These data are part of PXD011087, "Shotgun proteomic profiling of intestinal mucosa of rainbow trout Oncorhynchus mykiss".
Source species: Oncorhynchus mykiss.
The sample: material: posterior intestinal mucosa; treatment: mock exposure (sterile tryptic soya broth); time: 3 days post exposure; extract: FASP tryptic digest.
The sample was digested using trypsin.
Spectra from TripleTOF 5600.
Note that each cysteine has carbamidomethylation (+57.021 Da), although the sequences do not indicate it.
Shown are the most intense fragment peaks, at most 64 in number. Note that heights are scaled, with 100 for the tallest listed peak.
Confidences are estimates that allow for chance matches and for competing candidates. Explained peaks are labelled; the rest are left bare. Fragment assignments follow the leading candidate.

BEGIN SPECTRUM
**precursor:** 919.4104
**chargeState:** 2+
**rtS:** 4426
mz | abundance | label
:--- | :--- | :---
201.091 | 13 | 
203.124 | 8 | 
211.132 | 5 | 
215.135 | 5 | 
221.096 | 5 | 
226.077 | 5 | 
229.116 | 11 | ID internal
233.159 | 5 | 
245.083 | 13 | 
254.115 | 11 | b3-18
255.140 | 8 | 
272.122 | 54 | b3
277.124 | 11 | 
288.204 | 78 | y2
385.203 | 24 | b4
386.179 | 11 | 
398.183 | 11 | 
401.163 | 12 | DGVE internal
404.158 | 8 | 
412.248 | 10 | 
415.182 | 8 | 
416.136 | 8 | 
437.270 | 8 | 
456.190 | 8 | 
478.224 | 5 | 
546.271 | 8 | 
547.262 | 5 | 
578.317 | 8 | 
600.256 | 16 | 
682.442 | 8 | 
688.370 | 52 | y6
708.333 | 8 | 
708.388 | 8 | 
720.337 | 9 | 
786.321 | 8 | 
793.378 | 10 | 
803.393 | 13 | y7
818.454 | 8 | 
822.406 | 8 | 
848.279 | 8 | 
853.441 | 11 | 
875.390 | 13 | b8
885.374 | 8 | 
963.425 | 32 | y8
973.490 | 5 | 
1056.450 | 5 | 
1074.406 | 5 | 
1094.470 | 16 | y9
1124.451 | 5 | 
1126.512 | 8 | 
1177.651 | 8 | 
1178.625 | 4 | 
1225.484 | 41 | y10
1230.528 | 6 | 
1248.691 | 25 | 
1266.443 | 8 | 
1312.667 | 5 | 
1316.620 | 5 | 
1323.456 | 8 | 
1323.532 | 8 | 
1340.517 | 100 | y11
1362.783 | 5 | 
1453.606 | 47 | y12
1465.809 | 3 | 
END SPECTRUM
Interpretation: EAALIDMMCDGVEDLR
Reliability: 99%
Calculated mass: 1836.8056 Da | Mass error: +0.3 ppm | Matched intensity: 56% | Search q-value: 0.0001 | Neutral mass: 1836.806 Da